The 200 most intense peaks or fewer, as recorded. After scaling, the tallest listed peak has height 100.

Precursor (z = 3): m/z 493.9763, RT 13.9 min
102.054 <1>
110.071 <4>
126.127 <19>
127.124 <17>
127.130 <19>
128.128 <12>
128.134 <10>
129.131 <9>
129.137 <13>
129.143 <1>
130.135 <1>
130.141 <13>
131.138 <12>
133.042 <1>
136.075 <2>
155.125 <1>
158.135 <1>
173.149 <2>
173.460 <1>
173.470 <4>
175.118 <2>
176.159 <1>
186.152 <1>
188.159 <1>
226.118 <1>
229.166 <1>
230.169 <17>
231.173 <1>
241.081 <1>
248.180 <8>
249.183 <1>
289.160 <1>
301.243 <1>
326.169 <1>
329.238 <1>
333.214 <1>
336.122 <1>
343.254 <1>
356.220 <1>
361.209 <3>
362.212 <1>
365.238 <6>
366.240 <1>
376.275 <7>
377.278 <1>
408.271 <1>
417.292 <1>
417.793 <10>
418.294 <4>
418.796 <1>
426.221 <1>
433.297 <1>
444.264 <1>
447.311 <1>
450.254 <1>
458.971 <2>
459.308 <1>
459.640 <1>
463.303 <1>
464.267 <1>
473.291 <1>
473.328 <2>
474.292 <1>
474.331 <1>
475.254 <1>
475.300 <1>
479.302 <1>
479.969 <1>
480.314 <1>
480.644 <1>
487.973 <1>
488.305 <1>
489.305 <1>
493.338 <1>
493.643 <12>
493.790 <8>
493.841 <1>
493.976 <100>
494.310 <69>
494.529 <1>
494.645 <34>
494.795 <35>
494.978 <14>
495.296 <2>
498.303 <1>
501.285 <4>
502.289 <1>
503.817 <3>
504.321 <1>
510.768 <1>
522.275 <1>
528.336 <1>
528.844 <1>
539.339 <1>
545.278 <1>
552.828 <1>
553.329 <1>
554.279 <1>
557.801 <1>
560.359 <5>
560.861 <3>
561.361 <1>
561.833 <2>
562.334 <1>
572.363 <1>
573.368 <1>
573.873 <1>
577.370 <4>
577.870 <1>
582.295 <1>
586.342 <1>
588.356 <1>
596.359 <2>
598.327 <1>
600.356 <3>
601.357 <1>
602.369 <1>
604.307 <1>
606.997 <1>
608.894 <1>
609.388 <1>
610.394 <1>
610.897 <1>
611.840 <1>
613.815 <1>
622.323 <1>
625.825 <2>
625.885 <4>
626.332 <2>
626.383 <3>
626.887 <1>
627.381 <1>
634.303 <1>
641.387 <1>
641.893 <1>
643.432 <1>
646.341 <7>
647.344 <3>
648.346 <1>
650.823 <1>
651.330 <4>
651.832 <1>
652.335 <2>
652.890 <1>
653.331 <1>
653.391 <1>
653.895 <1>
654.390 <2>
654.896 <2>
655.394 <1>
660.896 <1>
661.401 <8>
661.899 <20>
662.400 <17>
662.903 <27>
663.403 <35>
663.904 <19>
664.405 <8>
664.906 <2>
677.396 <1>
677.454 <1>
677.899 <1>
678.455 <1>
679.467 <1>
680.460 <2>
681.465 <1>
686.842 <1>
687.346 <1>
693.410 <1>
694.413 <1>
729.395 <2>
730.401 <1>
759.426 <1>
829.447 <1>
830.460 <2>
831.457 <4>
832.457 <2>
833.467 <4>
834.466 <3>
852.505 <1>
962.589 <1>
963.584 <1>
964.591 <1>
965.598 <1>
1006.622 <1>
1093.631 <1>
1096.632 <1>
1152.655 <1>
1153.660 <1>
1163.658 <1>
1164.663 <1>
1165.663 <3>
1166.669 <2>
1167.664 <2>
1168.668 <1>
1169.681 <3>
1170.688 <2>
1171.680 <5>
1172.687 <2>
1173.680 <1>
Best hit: [TMT6plex]-MIGDTK[TMT6plex]K[TMT6plex]
How sure: fair, 75%
Ion assignments: 126.13 = tag reporter | 127.12 = tag reporter | 127.13 = tag reporter | 128.13 = tag reporter | 128.13 = tag reporter | 129.13 = tag reporter | 129.14 = tag reporter | 129.14 = tag reporter | 130.14 = tag reporter | 130.14 = tag reporter | 131.14 = tag reporter | 230.17 = intact tag | 231.17 = intact tag isotope | 333.21 = a1 | 361.21 = b1 | 362.21 = b1 isotope | 376.28 = y1 | 377.28 = y1 isotope | 417.79 = y3²⁺ | 418.29 = y3²⁺ isotope | 418.80 = y3²⁺ 2nd isotope | 474.29 = b2 | 487.97 = precursor-H2O³⁺ | 488.31 = precursor-NH3³⁺ | 493.98 = precursor³⁺ | 494.31 = precursor³⁺ isotope | 494.65 = precursor³⁺ 2nd isotope | 494.98 = precursor³⁺ 3rd isotope | 503.82 = y5²⁺ | 504.32 = y5²⁺ isotope | 552.83 = b6²⁺ | 553.33 = b6²⁺ isotope | 560.36 = y6²⁺ | 560.86 = y6²⁺ isotope | 561.36 = y6²⁺ 2nd isotope | 646.34 = b4 | 647.34 = b4 isotope | 648.35 = b4 2nd isotope | 1006.62 = y5

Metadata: Sample species: Thermochaetoides thermophila. Conditions of this sample: strain: CGMCC 3.17990; material: mycelium; medium: CCM medium; time: 3 days growth; temperature: 30, 50 and 55 °C mixed in one TMT set; fraction: 16. Proteins were subjected to digestion with trypsin. Fragmentation: HCD; instrument: Q Exactive Plus.